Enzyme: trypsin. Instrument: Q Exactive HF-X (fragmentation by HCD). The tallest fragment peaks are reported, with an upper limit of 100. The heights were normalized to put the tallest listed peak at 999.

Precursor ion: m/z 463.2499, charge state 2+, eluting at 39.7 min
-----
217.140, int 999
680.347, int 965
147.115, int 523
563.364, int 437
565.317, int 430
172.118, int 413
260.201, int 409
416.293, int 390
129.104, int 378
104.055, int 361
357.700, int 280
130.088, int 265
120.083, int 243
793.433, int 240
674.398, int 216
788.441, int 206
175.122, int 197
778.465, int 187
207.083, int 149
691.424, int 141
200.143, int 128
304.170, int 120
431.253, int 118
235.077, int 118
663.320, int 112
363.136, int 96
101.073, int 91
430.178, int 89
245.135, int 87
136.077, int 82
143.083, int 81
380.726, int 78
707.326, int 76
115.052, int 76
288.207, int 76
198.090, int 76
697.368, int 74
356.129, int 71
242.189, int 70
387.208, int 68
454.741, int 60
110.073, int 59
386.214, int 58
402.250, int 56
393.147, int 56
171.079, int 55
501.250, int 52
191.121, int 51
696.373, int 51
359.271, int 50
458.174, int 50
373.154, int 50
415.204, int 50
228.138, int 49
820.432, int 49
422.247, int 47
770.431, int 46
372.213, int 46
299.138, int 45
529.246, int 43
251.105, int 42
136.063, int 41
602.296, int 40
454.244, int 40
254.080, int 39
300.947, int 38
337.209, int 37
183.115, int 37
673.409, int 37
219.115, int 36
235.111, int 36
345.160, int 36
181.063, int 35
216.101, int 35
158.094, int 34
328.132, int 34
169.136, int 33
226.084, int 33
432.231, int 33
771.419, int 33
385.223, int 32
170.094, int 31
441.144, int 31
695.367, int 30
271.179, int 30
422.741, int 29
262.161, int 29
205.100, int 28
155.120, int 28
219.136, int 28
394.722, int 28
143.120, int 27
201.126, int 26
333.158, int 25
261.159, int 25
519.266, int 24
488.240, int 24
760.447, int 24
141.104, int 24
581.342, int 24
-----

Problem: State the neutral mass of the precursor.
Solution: 924.485 Da, which is the difference m/z − 1.00728 multiplied by 2.

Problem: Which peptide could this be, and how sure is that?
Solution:
1) M[+15.9949]SQFGVLK: 0.99

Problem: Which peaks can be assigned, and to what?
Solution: 147.115 [y1 +K]; 260.201 [y2 +L]; 359.271 [y3 +V]; 416.293 [y4 +G]; 563.364 [y5 +F]; 691.424 [y6 +Q]; 235.077 [b2 +M[+15.9949]S]; 363.136 [b3 +Q]; 129.104 [y1-H2O]; 130.088 [y1-NH3]; 242.189 [y2-H2O]; 674.398 [y6-NH3]; 760.447 [y7-H2O]; 380.726 [y7-H2O 2+]; 171.079 [b2-CH4SO]; 299.138 [b3-CH4SO]; 207.083 [a2]; 431.253 [p-CH4SO 2+]; 454.244 [p-H2O 2+]; 454.741 [p-NH3 2+]; 304.170 [internal-FGV]; 333.158 [internal-QFG]; 432.231 [internal-QFGV]; 101.073 [Imm-Q]; 104.055 [Imm-M]; 120.083 [Imm-F]

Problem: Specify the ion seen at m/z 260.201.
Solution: The peak at m/z 260.201 belongs to y2, i.e. the last 2 residues (LK), charge 1+.